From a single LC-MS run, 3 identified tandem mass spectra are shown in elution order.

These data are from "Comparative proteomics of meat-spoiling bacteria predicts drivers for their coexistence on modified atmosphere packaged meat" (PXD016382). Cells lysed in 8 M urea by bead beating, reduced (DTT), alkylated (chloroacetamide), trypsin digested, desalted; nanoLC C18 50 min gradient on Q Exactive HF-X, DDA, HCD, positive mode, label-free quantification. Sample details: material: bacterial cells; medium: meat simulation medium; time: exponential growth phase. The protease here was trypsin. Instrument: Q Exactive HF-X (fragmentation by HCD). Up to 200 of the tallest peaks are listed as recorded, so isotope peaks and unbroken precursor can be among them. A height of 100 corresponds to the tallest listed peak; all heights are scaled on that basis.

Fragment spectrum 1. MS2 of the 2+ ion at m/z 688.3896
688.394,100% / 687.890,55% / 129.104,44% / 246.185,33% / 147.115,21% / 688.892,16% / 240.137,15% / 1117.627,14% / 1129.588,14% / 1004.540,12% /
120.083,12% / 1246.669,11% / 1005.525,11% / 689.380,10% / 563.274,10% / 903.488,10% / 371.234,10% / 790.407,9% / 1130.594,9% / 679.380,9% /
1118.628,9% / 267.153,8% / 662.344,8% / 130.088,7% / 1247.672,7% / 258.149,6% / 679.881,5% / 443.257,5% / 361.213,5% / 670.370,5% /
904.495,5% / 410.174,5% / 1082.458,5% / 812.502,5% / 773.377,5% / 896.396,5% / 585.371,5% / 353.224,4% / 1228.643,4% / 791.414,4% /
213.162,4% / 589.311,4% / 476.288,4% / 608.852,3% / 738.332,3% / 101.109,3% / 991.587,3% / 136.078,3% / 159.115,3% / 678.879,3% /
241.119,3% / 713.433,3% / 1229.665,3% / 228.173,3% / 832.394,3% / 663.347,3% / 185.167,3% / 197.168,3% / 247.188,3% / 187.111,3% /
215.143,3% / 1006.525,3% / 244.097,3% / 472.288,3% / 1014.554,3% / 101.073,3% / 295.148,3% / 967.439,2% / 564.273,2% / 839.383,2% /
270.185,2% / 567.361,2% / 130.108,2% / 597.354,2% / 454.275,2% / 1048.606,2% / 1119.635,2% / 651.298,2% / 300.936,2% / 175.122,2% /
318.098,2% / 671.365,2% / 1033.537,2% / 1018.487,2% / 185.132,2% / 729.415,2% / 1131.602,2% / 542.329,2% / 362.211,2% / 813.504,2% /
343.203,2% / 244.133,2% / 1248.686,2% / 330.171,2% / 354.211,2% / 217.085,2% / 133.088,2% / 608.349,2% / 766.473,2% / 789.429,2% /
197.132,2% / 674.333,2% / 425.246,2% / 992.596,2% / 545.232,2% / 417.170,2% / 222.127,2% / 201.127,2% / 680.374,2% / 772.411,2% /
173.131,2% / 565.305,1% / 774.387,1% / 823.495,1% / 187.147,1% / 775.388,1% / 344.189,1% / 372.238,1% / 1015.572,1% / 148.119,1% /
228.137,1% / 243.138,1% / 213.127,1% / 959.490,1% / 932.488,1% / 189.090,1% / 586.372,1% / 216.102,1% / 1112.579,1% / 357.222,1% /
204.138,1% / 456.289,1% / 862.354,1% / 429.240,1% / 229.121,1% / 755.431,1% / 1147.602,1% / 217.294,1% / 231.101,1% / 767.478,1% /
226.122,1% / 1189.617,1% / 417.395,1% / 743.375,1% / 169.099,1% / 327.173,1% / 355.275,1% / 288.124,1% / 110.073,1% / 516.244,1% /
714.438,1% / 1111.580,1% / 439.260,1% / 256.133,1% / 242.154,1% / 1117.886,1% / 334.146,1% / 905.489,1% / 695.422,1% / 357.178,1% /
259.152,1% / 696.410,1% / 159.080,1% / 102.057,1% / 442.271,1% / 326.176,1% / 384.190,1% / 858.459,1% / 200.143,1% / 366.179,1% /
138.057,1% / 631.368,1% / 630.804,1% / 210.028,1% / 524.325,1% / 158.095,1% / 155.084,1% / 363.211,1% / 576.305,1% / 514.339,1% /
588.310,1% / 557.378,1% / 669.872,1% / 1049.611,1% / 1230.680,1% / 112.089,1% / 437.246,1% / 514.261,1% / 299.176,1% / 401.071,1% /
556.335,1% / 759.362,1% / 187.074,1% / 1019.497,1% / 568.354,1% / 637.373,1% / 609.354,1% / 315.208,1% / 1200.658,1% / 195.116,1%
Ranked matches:
1. KELTLQVSDDVK at M+1: 0.99
Share of listed intensity explained: 70% | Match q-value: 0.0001 | Order not fixed by the main ion series: S8-D9
Fragment annotation: 147.115 y1, 246.185 y2, 361.213 y3, 563.274 y5, 662.344 y6, 790.407 y7, 903.488 y8, 1004.540 y9, 1117.627 y10, 1246.669 y11, 258.149 b2, 371.234 b3, 472.288 b4, 585.371 b5, 713.433 b6, 357.222 b6^2, 812.502 b7, 1014.554 b9, 1129.588 b10, 565.305 b10^2, 129.104 y1-H2O, 130.088 y1-NH3, 228.173 y2-H2O, 343.203 y3-H2O, 344.189 y3-NH3, 773.377 y7-NH3, 240.137 b2-H2O, 241.119 b2-NH3, 353.224 b3-H2O, 354.211 b3-NH3, 454.275 b4-H2O, 567.361 b5-H2O, 695.422 b6-H2O, 696.410 b6-NH3, 1111.580 b10-H2O, 101.109 a1, 557.378 a5, 678.879 precursor-H2O^2, 679.380 precursor-NH3^2, 687.890 precursor^2, 159.115 VS-CO internal, 169.099 VS-H2O internal, 187.111 VS internal, 187.147 LT-CO internal, 197.132 LT-H2O internal, 200.143 QV-CO internal, 215.143 LT internal, 228.137 QV internal, 242.154 LQ internal, 243.138 EL internal, 318.098 SDD internal, 417.170 VSDD internal, 442.271 TLQV internal, 456.289 LTLQ internal, 101.073 imm(Q), 102.057 imm(E), 130.108 y1-H2O M+1, 148.119 y1 M+1, 247.188 y2 M+1, 259.152 b2 M+1, 372.238 b3 M+1, 564.273 y5 M+1, 586.372 b5 M+1, 663.347 y6 M+1, 679.881 precursor-NH3^2 M+1, 688.394 precursor^2 M+1, 688.892 precursor^2 M+2, 714.438 b6 M+1, 774.387 y7-NH3 M+1, 775.388 y7-NH3 M+2, 791.414 y7 M+1, 813.504 b7 M+1, 904.495 y8 M+1, 1112.579 b10-H2O M+1, 1118.628 y10 M+1, 1119.635 y10 M+2, 1130.594 b10 M+1, 1131.602 b10 M+2, 1247.672 y11 M+1, 1248.686 y11 M+2

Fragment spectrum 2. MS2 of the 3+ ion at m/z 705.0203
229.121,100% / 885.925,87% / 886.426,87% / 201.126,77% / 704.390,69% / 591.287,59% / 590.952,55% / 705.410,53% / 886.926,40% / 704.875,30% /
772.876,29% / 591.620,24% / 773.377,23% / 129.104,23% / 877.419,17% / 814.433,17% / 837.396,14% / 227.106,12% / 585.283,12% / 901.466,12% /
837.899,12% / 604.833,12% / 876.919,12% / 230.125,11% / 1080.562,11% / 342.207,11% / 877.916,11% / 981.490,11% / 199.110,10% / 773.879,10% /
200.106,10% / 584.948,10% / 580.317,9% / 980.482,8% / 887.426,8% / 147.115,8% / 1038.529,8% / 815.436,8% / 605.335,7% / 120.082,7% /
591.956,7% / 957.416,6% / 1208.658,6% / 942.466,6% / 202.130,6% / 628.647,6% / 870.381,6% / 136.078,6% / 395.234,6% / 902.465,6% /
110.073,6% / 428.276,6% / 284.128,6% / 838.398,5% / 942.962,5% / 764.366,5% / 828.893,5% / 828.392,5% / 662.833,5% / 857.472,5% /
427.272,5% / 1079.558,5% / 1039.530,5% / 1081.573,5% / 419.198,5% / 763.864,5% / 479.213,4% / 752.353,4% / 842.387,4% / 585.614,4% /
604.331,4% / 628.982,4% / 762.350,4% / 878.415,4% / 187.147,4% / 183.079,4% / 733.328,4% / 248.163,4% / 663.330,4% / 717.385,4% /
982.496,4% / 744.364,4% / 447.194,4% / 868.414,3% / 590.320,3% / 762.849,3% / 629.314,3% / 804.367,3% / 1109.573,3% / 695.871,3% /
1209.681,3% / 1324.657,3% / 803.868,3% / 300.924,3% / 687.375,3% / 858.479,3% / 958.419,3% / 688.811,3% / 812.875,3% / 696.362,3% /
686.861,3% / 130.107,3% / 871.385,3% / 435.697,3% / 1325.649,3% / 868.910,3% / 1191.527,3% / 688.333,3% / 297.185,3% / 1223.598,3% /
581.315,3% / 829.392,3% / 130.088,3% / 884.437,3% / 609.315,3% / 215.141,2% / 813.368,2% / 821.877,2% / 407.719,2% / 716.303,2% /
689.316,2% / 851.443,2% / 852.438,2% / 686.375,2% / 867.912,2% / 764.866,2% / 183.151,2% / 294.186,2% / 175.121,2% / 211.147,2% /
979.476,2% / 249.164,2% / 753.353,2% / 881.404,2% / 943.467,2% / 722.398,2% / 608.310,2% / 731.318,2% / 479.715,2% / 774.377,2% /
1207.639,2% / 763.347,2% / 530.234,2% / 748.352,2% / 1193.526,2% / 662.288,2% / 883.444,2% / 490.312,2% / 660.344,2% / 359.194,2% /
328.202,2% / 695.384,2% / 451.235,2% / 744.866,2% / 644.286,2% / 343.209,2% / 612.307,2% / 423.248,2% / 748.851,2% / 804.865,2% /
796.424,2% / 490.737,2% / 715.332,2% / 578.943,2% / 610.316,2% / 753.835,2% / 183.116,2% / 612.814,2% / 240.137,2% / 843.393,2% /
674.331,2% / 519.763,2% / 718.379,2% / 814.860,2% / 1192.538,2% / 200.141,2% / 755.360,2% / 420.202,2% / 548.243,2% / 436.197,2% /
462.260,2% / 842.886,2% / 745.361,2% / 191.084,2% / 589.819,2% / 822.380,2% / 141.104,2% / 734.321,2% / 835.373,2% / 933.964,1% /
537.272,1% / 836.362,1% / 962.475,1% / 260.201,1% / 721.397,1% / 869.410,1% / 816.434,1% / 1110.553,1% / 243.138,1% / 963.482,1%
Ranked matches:
1. DLLPEGYTNAHSPHGQFTK at M+1: 0.99
Share of listed intensity explained: 65% | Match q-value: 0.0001 | Order not fixed by the main ion series: D1-L2, G15-Q16
Fragment annotation: 147.115 y1, 248.163 y2, 395.234 y3, 580.317 y5, 359.194 y6^2, 814.433 y7, 407.719 y7^2, 901.466 y8, 451.235 y8^2, 1038.529 y9, 519.763 y9^2, 1109.573 y10, 1223.598 y11, 612.307 y11^2, 1324.657 y12, 662.833 y12^2, 744.364 y13^2, 772.876 y14^2, 837.396 y15^2, 885.925 y16^2, 590.952 y16^3, 942.466 y17^2, 628.647 y17^3, 229.121 b2, 342.207 b3, 129.104 y1-H2O, 130.088 y1-NH3, 796.424 y7-H2O, 884.437 y8-NH3, 763.864 y14-H2O^2, 764.366 y14-NH3^2, 828.392 y15-H2O^2, 876.919 y16-H2O^2, 877.419 y16-NH3^2, 201.126 a2, 183.151 LP-CO internal, 199.110 PE-CO internal, 211.147 LP internal, 227.106 PE internal, 284.128 PEG internal, 420.202 PHGQ internal, 447.194 PEGY internal, 548.243 PEGYT internal, 662.288 PEGYTN internal, 110.073 imm(H), 120.082 imm(F), 136.078 imm(Y), 130.107 y1-H2O M+1, 202.130 a2 M+1, 230.125 b2 M+1, 343.209 b3 M+1, 591.287 y16^3 M+1, 591.620 y16^3 M+2, 591.956 y16^3 M+3, 612.814 y11^2 M+1, 628.982 y17^3 M+1, 629.314 y17^3 M+2, 663.330 y12^2 M+1, 744.866 y13^2 M+1, 745.361 y13^2 M+2, 764.866 y14-NH3^2 M+1, 773.377 y14^2 M+1, 773.879 y14^2 M+2, 774.377 y14^2 M+3, 815.436 y7 M+1, 816.434 y7 M+2, 828.893 y15-H2O^2 M+1, 829.392 y15-H2O^2 M+2, 837.899 y15^2 M+1, 838.398 y15^2 M+2, 877.916 y16-NH3^2 M+1, 878.415 y16-NH3^2 M+2, 886.426 y16^2 M+1, 886.926 y16^2 M+2, 887.426 y16^2 M+3, 902.465 y8 M+1, 942.962 y17^2 M+1, 943.467 y17^2 M+2, 1039.530 y9 M+1, 1325.649 y12 M+1

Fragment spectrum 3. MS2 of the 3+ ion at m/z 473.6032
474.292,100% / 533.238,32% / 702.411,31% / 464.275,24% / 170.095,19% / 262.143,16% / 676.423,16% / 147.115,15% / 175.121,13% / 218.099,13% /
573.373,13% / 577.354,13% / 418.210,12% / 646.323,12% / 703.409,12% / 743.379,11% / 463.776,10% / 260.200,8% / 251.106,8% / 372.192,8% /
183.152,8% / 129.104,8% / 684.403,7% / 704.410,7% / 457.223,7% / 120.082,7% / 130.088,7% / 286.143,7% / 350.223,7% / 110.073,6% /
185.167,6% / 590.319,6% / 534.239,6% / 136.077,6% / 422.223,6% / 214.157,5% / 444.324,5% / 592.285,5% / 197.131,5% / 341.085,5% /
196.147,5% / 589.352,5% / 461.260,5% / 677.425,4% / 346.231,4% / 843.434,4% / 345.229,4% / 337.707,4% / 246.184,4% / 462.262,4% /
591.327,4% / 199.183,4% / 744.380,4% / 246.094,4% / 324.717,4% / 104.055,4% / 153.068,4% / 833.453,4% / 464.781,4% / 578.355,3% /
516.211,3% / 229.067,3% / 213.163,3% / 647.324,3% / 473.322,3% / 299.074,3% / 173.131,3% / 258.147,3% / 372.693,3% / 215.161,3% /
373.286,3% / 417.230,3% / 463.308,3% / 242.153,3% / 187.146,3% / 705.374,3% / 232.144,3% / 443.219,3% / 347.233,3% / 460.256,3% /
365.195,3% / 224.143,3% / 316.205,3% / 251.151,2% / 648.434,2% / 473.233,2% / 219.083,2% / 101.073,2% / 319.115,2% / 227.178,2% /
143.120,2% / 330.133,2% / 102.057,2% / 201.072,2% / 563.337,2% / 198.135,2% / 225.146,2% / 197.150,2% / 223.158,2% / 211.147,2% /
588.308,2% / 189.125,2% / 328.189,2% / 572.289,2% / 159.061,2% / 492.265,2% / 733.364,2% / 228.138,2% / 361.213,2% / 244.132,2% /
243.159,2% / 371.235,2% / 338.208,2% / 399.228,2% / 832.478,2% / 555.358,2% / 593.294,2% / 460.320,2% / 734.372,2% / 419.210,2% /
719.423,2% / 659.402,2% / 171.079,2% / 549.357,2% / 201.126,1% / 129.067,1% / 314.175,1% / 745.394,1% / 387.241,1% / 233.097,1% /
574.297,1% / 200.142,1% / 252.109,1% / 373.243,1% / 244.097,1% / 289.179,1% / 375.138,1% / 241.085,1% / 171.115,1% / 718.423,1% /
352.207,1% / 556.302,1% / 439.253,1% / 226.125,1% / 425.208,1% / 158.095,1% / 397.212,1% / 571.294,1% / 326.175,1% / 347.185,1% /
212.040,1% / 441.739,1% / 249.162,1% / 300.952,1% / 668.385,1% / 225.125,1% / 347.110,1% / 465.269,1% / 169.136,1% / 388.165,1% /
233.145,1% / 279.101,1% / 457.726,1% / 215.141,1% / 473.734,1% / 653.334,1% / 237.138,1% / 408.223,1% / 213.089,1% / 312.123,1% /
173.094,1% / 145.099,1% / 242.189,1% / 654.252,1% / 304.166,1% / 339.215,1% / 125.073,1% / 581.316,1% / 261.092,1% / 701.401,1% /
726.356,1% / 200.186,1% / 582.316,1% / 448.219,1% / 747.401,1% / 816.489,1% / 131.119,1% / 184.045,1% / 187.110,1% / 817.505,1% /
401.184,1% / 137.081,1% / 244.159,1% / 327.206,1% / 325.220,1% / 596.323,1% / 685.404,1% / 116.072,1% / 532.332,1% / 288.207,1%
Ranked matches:
1. IVHLNVPIN[+0.9840]NER: 0.98
Share of listed intensity explained: 23% | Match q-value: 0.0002 | Order not fixed by the main ion series: I1-V2
Fragment annotation: 175.121 y1, 304.166 y2, 418.210 y3, 533.238 y4, 646.323 y5, 743.379 y6, 372.192 y6^2, 213.163 b2, 350.223 b3, 463.308 b4, 577.354 b5, 289.179 b5^2, 676.423 b6, 387.241 b7^2, 158.095 y1-NH3, 401.184 y3-NH3, 516.211 y4-NH3, 726.356 y6-NH3, 659.402 b6-NH3, 185.167 a2, 549.357 a5, 326.175 PIN[+0.9840] internal, 327.206 LNV internal, 365.195 HLN internal, 102.057 imm(E), 110.073 imm(H), 372.693 y6^2 M+1, 419.210 y3 M+1, 534.239 y4 M+1, 578.355 b5 M+1, 647.324 y5 M+1, 677.425 b6 M+1, 744.380 y6 M+1